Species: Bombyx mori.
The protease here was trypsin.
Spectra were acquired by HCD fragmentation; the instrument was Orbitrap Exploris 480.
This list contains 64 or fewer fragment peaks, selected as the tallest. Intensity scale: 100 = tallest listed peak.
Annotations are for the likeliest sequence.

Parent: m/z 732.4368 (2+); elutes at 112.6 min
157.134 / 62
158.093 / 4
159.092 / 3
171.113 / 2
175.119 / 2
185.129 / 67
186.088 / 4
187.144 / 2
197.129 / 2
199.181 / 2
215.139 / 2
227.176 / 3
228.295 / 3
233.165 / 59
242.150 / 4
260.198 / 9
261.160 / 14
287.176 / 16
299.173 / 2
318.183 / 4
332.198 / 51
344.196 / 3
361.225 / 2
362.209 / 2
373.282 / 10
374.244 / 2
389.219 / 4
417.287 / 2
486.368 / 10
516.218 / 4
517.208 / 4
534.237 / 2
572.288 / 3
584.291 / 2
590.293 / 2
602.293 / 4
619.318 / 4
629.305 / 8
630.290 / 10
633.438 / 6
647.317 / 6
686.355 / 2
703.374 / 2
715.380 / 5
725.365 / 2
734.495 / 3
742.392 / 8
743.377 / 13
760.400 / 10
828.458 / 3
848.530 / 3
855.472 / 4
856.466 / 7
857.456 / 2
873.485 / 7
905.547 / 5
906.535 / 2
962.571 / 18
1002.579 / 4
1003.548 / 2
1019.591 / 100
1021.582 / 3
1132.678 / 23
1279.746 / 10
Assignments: {"a2": 157.134, "internal IG": 171.113, "b2": 185.129, "internal LL-CO": 199.181, "internal LL": 227.176, "internal IF-CO": 233.165, "y2": 260.198, "internal IF": 261.160, "internal FIG": 318.183, "b3": 332.198, "internal TFL-H2O": 344.196, "internal TFL": 362.209, "y3": 373.282, "internal IFI": 374.244, "y4": 486.368, "y5": 633.438, "y7": 848.530, "y8": 905.547, "y9": 962.571, "y10": 1019.591, "y11": 1132.678, "y12": 1279.746}
Best candidate: AIFIGGGNTFLLLK
Confidence: firm
Mods: none
Calculated monoisotopic mass: 1462.8548 Da
Intensity explained: 72%
Cleavages seen: 10 of 13
Organism: Bombyx mori
Stretches of unproven order: A1-I2, N8-T9, L13-K14